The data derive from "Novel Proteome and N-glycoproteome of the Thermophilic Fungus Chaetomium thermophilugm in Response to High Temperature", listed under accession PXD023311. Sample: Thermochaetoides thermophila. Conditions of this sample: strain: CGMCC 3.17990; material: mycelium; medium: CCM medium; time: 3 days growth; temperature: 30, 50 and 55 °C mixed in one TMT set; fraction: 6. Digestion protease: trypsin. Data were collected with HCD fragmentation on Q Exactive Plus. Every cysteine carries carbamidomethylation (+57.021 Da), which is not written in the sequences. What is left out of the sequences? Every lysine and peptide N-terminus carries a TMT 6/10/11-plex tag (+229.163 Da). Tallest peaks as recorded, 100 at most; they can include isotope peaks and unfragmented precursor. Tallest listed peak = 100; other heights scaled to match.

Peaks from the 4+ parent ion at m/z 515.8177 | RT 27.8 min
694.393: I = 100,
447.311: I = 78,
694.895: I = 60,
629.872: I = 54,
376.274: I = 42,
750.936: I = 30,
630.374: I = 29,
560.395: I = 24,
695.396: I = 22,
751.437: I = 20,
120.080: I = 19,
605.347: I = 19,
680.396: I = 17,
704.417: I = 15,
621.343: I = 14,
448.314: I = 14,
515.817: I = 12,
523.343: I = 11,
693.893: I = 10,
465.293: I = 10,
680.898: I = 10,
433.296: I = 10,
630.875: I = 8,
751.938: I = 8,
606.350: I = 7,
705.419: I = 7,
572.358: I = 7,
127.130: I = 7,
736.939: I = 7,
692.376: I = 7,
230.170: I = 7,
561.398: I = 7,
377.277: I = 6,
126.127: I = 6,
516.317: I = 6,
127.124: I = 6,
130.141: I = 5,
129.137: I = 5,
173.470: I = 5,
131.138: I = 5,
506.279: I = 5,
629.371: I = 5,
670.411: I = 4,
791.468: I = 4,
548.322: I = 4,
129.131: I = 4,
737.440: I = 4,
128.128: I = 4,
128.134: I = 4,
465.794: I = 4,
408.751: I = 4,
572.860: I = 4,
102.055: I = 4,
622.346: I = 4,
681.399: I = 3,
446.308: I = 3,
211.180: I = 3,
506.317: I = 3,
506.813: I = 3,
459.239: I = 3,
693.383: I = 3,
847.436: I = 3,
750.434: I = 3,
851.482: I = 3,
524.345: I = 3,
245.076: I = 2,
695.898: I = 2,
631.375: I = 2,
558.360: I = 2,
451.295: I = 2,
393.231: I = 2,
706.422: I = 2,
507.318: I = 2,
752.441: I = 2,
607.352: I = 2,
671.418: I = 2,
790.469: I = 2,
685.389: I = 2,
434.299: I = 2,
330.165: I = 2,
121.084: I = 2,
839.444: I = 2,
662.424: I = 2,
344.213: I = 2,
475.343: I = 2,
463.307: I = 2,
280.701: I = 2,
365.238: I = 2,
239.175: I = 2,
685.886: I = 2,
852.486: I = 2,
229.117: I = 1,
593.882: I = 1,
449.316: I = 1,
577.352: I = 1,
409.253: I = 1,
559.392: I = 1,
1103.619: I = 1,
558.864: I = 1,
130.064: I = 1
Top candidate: NDKITLDELIAK - very strong, 99%
Mods: only the fixed ones; Formula: C84[13C]12H165N18[15N]3O27; Precursor error: -3.9 ppm; Matched intensity: 70%; Bond coverage: 10 of 11; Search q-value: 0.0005; Protein match: Multifunctional tryptophan biosynthesis protein (CTHT_0070860, G0SFH6); Protein positions: 53-64; Measured neutral mass: 2059.242 Da; Residues the ladder does not order: T5-L6
Explained peaks:
| m/z | ion |
|---|---|
| 376.274 | y1 |
| 447.311 | y2 |
| 560.395 | y3 |
| 280.701 | y3 2+ |
| 344.213 | b1 |
| 459.239 | b2 |
| 408.751 | b3 2+ |
| 465.293 | b4 2+ |
| 572.358 | b6 2+ |
| 629.872 | b7 2+ |
| 694.393 | b8 2+ |
| 750.936 | b9 2+ |
| 685.389 | b8-H2O 2+ |
| 515.817 | prec 4+ |
| 229.117 | internal LD |
| 245.076 | internal DE |
| 330.165 | internal TLD |
| 102.055 | E immonium |
| 230.170 | intact tag |
| 126.127 | reporter |
| 127.124 | reporter |
| 127.130 | reporter |
| 128.128 | reporter |
| 128.134 | reporter |
| 129.131 | reporter |
| 129.137 | reporter |
| 130.141 | reporter |
| 131.138 | reporter |
| 377.277 | y1 isotope |
| 409.253 | b3 2+ isotope |
| 448.314 | y2 isotope |
| 449.316 | y2 2nd isotope |
| 465.794 | b4 2+ isotope |
| 561.398 | y3 isotope |
| 572.860 | b6 2+ isotope |
| 630.374 | b7 2+ isotope |
| 630.875 | b7 2+ 2nd isotope |
| 631.375 | b7 2+ 3rd isotope |
| 685.886 | b8-H2O 2+ isotope |
| 694.895 | b8 2+ isotope |
| 695.396 | b8 2+ 2nd isotope |
| 695.898 | b8 2+ 3rd isotope |
| 751.437 | b9 2+ isotope |
| 751.938 | b9 2+ 2nd isotope |
| 752.441 | b9 2+ 3rd isotope |